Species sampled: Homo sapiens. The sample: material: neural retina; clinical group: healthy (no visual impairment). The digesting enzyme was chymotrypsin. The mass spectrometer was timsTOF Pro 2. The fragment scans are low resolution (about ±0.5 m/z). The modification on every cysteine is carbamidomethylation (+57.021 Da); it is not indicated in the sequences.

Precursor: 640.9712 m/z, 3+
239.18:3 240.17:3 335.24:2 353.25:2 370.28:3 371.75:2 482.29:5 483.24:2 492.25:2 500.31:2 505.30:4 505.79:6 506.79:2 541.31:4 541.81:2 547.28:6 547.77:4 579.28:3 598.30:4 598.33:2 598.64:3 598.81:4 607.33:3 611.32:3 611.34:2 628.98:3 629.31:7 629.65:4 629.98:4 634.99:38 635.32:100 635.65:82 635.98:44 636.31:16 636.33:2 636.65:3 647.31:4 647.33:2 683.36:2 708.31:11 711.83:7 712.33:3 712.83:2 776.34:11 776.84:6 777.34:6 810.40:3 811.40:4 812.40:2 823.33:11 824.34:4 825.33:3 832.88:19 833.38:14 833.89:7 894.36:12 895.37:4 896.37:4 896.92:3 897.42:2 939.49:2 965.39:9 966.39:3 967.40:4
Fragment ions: 492.25 = y4, 579.28 = y5, 708.31 = y6, 823.33 = y7, 894.36 = y8, 965.39 = y9, 547.28 = y10 2+, 647.31 = y12 2+, 711.83 = y13 2+, 776.34 = y14 2+, 832.88 = y15 2+, 896.92 = y16 2+, 370.28 = b3, 607.33 = b11 2+, 239.18 = b2-H2O, 240.17 = b2-NH3, 353.25 = b3-NH3, 482.29 = b4-NH3, 611.32 = b5-NH3, 810.40 = b7-H2O, 811.40 = b7-NH3, 635.32 = prec-H2O 3+, 483.24 = b4-NH3 13C, 812.40 = b7-NH3 13C, 824.34 = y7 13C, 895.37 = y8 13C, 966.39 = y9 13C
First choice: QKLEEAEKAADESERGM (99%)
Modified residues: none | Error: +1.2 ppm | Termini: one end was not made by the enzyme | Order not fixed by the main ion series: A6-E7, E14-M17